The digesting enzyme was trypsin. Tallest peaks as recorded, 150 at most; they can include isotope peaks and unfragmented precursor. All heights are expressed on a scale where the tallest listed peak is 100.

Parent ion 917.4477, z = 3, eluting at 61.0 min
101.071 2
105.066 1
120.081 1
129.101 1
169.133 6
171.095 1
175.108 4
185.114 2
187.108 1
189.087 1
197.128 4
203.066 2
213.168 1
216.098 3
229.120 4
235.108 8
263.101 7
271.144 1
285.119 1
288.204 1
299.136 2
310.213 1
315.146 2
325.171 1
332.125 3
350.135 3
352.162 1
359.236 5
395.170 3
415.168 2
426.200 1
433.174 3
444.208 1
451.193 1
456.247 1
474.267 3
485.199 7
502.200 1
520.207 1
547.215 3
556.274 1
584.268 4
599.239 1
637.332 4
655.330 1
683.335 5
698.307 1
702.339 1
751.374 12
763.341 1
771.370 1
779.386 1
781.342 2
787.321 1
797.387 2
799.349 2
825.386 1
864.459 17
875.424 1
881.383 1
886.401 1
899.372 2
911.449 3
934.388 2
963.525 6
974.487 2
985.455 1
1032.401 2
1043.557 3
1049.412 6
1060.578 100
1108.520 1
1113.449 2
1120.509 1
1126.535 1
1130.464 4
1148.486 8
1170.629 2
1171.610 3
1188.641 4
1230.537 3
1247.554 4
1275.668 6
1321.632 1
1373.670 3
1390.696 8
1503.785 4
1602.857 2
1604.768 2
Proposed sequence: DFSTNPNSADVVLN(deam)SQPVLNYDALR
Confidence in the match: 0.99
Monoisotopic mass: 2749.3195 Da; Precursor error: +0.6 ppm; Bonds covered: 17 of 24; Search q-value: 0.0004; Observed mass: 2749.321 Da; Residues whose order the peaks leave open: D1-F2, T4-A9, L24-R25
Peak labels: Imm-Q 101.071; Imm-F 120.081; internal-PV-CO 169.133; internal-ST 189.087; internal-PV 197.128; internal-N(deam)S 203.066; internal-TN 216.098; y(4)-NH3(2+) 229.120; a(2) 235.108; b(2) 263.101; y(2) 288.204; internal-PNS 299.136; internal-PVL 310.213; b(3)-H2O 332.125; b(3) 350.135; y(3) 359.236; b(4)-H2O 433.174; internal-LN(deam)SQ 444.208; y(4) 474.267; internal-PNSAD 485.199; b(5)-H2O 547.215; internal-PNSADV 584.268; y(5) 637.332; y(6) 751.374; y(7) 864.459; prec-H2O(3+) 911.449; b(9) 934.388; y(8) 963.525; b(10)-NH3 1032.401; y(9)-NH3 1043.557; b(10) 1049.412; y(9) 1060.578; b(11)-H2O 1130.464; b(11) 1148.486; y(10)-H2O 1170.629; y(10)-NH3 1171.610; y(10) 1188.641; b(12)-NH3 1230.537; b(12) 1247.554; y(11) 1275.668; y(12)-NH3 1373.670; y(12) 1390.696; y(13) 1503.785; y(14) 1602.857